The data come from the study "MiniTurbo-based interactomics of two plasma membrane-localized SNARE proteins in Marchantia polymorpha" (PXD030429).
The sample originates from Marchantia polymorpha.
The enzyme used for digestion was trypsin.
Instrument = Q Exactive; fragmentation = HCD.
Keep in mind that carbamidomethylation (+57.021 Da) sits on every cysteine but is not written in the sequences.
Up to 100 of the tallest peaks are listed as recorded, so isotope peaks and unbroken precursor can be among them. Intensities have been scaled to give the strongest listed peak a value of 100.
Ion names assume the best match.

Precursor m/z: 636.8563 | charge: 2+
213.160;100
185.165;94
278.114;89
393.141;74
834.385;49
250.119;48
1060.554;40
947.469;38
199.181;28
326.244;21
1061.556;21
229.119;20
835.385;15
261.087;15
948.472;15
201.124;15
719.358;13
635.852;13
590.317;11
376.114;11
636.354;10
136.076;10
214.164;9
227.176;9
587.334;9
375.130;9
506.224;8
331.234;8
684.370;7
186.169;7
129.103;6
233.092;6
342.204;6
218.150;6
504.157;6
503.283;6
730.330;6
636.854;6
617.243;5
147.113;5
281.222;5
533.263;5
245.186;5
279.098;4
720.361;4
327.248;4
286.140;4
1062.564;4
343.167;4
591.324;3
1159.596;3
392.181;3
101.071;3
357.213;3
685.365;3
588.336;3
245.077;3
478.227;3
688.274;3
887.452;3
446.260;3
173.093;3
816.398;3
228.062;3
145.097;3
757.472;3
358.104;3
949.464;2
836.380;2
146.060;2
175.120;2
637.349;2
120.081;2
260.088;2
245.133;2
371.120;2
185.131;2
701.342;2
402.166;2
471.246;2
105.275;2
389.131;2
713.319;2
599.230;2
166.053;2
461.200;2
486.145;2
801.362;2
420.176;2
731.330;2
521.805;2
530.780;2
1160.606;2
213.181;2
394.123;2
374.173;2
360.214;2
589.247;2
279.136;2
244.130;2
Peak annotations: 147.113 [y1+]; 218.150 [y2+]; 331.234 [y3+]; 446.260 [y4+]; 503.283 [y5+]; 590.317 [y6+]; 719.358 [y7+]; 834.385 [y8+]; 947.469 [y9+]; 1060.554 [y10+]; 530.780 [y10++]; 213.160 [b2+]; 326.244 [b3+]; 129.103 [y1-H2O+]; 201.124 [y2-NH3+]; 701.342 [y7-H2O+]; 185.165 [a2+]; 636.854 [p++]; 185.131 [internal IA]; 199.181 [internal II-CO]; 227.176 [internal II]; 229.119 [internal ID]; 245.077 [internal DE]; 260.088 [internal SGD]; 286.140 [internal GDI]; 342.204 [internal IID]; 389.131 [internal DESG]; 471.246 [internal IIDE]; 186.169 [a2+ 13C]; 214.164 [b2+ 13C]; 327.248 [b3+ 13C]; 591.324 [y6+ 13C]; 720.361 [y7+ 13C]; 835.385 [y8+ 13C]; 948.472 [y9+ 13C]; 1061.556 [y10+ 13C]; 1062.564 [y10+ 13C2]
Candidate: IVIIDESGDIAK 99%
PTMs: none
Formula: C56H97N13O20
Calculated mass: 1271.6973 Da
Mass error: +0.6 ppm
Explained intensity: 57%
Order not shown by the fragments: I1-V2